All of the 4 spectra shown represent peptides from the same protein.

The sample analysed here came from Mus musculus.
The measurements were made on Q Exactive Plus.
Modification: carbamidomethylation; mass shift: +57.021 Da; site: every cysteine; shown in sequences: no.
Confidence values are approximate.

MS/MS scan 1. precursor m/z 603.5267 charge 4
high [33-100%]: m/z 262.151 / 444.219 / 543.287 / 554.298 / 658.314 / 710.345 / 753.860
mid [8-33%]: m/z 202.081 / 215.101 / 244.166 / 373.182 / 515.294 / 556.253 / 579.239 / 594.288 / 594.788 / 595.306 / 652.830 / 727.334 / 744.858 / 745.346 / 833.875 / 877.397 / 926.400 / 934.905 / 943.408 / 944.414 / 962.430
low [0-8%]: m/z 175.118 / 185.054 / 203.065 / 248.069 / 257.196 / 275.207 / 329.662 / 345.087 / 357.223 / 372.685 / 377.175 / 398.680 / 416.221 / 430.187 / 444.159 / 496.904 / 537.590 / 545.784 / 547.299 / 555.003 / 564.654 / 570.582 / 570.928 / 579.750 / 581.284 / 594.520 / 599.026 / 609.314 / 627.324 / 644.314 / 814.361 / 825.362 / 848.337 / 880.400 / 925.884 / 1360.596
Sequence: RSEAVDSCSDSQERESGQQKK - 99%
Matched peaks:
* 185.054 = internal DS-H2O
* 203.065 = internal DS
* 215.101 = internal VD
* 248.069 = internal SC
* 257.196 = y2-H2O
* 275.207 = y2
* 329.662 = b6^2+
* 373.182 = b3
* 416.221 = a4
* 444.219 = b4
* 515.294 = a5
* 543.287 = b5
* 556.253 = y14^3+
* 599.026 = p-H2O^4+
* 609.314 = y10^2+
* 644.314 = y11-NH3^2+
* 652.830 = y11^2+
* 658.314 = b6
* 710.345 = y12^2+
* 727.334 = b7-H2O
* 744.858 = y13-H2O^2+
* 745.346 = b7
* 753.860 = y13^2+
* 825.362 = y14-NH3^2+
* 833.875 = y14^2+
* 877.397 = y15^2+
* 934.905 = y16^2+

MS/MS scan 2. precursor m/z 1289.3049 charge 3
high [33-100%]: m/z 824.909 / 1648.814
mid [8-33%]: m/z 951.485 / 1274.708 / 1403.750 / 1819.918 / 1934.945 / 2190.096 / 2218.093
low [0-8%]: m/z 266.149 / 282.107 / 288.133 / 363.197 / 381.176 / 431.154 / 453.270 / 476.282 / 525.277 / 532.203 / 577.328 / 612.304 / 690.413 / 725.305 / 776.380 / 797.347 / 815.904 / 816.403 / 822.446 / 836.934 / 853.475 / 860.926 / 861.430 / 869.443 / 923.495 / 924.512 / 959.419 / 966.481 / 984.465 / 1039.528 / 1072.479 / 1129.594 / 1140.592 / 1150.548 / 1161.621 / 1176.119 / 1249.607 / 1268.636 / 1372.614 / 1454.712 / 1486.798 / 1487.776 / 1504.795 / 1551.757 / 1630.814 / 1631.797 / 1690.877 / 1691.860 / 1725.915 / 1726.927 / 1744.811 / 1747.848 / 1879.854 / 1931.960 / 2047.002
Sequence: (ac)-TAPGRSPLEPLLETWEDPSVPPGEQTDAYLTLTSR - 99%
Matched peaks:
* 288.133 = internal TW
* 363.197 = y3
* 381.176 = internal PPGE
* 431.154 = internal WED
* 453.270 = internal LEPL
* 476.282 = y4
* 525.277 = b5
* 532.203 = internal TWED
* 577.328 = y5
* 612.304 = b6
* 690.413 = y6
* 776.380 = y14^2+
* 815.904 = y15-H2O^2+
* 816.403 = y15-NH3^2+
* 822.446 = b8
* 824.909 = y15^2+
* 836.934 = b15-H2O^2+
* 853.475 = y7
* 923.495 = a9
* 924.512 = y8
* 951.485 = b9
* 966.481 = y18^2+
* 1039.528 = y9
* 1140.592 = y10
* 1161.621 = b11
* 1268.636 = y11
* 1274.708 = b12
* 1403.750 = b13
* 1454.712 = y13
* 1486.798 = b14-H2O
* 1487.776 = b14-NH3
* 1504.795 = b14
* 1551.757 = y14
* 1630.814 = y15-H2O
* 1631.797 = y15-NH3
* 1648.814 = y15
* 1690.877 = b15
* 1691.860 = b15 isotope
* 1819.918 = b16
* 1931.960 = y18
* 1934.945 = b17
* 2047.002 = y19
* 2190.096 = a20
* 2218.093 = b20

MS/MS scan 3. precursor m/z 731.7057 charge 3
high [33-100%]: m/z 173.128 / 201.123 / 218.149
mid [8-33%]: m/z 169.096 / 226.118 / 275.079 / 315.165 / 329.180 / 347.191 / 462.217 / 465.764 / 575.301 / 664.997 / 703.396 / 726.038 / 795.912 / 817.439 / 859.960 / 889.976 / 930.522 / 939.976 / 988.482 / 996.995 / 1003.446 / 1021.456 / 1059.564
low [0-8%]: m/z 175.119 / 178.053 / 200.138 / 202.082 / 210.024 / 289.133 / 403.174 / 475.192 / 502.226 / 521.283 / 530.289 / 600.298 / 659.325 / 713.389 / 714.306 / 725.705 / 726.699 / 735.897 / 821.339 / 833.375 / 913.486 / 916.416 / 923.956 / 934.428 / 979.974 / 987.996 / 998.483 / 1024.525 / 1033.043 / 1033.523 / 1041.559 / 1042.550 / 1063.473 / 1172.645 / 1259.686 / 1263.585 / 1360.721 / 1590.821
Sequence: TVNCKTETSIELNKLDEAK - 99%
Matched peaks:
* 173.128 = a2
* 200.138 = y2-H2O
* 201.123 = b2
* 218.149 = y2
* 275.079 = internal NC
* 289.133 = internal CK
* 315.165 = b3
* 329.180 = y3-H2O
* 347.191 = y3
* 403.174 = internal NCK
* 462.217 = y4
* 465.764 = y8^2+
* 475.192 = b4
* 502.226 = b9-H2O^2+
* 521.283 = y9-H2O^2+
* 530.289 = y9^2+
* 575.301 = y5
* 664.997 = y17^3+
* 703.396 = y6
* 725.705 = p-H2O^3+
* 726.038 = p-H2O^3+ isotope
* 795.912 = y14^2+
* 817.439 = y7
* 833.375 = b7
* 859.960 = y15^2+
* 916.416 = b8-H2O
* 923.956 = b16^2+
* 930.522 = y8
* 934.428 = b8
* 939.976 = y16^2+
* 979.974 = b17-NH3^2+
* 987.996 = y17-H2O^2+
* 988.482 = b17^2+
* 996.995 = y17^2+
* 1003.446 = b9-H2O
* 1021.456 = b9
* 1041.559 = y9-H2O
* 1042.550 = y9-H2O isotope
* 1059.564 = y9
* 1172.645 = y10
* 1259.686 = y11
* 1263.585 = b11
* 1360.721 = y12
* 1590.821 = y14

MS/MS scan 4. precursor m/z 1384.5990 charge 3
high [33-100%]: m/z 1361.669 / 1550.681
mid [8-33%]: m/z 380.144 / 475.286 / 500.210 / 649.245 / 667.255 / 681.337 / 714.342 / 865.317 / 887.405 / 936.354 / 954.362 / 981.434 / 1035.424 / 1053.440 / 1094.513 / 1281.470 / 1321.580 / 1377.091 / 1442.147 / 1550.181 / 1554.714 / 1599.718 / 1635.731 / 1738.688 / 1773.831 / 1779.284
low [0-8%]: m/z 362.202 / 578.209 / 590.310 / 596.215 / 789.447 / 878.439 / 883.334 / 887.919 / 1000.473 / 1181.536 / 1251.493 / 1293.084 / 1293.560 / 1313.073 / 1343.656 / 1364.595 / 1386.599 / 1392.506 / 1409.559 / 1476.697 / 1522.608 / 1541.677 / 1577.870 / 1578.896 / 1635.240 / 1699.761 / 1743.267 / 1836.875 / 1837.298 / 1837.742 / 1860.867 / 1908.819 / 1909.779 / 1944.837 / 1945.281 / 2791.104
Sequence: TYDTDASEAVSEIQGPCSENHSPAEDPGLSECKDISQK - 99%
Matched peaks:
* 362.202 = y3
* 380.144 = b3
* 475.286 = y4
* 578.209 = b5-H2O
* 590.310 = y5
* 596.215 = b5
* 649.245 = b6-H2O
* 667.255 = b6
* 681.337 = y12^2+
* 865.317 = b8-H2O
* 878.439 = y7
* 883.334 = b8
* 887.405 = y16^2+
* 887.919 = y16^2+ isotope
* 936.354 = b9-H2O
* 954.362 = b9
* 1035.424 = b10-H2O
* 1053.440 = b10
* 1094.513 = y9
* 1251.493 = b12-H2O
* 1313.073 = y24-NH3^2+
* 1321.580 = y24^2+
* 1343.656 = y12-H2O
* 1361.669 = y12
* 1364.595 = b13-H2O
* 1377.091 = y25-NH3^2+
* 1442.147 = y26^2+
* 1476.697 = y13
* 1541.677 = y28-NH3^2+
* 1550.181 = y28^2+
* 1550.681 = y28^2+ isotope
* 1599.718 = y29^2+
* 1635.240 = y30^2+
* 1635.731 = y30^2+ isotope
* 1699.761 = y31^2+
* 1743.267 = y32^2+
* 1773.831 = y16
* 1860.867 = y17
* 2791.104 = b26

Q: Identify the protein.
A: Telomere-associated protein RIF1 (Rif1, Q6PR54).